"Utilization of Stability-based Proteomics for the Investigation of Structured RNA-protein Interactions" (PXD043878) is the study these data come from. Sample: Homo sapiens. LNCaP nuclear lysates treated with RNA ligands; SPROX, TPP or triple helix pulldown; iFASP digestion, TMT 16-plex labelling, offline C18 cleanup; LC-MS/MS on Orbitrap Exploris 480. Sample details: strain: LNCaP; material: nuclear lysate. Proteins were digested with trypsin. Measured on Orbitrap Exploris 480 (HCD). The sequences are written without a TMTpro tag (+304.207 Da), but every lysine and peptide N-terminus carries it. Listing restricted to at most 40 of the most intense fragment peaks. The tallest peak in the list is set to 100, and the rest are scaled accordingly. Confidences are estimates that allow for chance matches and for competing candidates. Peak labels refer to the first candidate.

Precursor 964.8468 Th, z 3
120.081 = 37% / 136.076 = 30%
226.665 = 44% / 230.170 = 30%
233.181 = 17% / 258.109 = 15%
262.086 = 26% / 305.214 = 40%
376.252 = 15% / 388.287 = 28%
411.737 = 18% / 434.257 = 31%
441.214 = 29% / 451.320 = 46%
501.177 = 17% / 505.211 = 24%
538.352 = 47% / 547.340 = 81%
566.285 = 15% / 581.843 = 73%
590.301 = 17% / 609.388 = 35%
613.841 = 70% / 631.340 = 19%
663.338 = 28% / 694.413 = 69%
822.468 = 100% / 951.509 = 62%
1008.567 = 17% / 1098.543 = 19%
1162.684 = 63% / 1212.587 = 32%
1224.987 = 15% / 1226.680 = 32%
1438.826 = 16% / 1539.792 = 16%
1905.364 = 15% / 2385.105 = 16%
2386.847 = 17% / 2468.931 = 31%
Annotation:
- immonium F, 120.081
- immonium Y, 136.076
- int QE, 258.109
- int M[+15.9949]N, 262.086
- cleaved tag, 305.214
- b1, 434.257
- y1, 451.320
- int PPYM[+15.9949], 505.211
- y2, 538.352
- b2, 547.340
- y8-64^2+, 581.843
- y3, 609.388
- y8^2+, 613.841
- b3, 694.413
- b4, 822.468
- b5, 951.509
- b6, 1098.543
- y8-64, 1162.684
- b7, 1212.587
- y8, 1226.680
- y10, 1438.826
Proposed sequence: ELFQEM[+15.9949]NIELVPPYM[+15.9949]IASK (confidence 0.99)
Modifications: oxidation on M6 and oxidation on M15
Mass error: -4.3 ppm
Bonds covered: 12 of 18
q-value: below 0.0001
Neutral mass: 2891.519 Da
Residues whose order the peaks leave open: I8-E9, L10-V11, P12-I16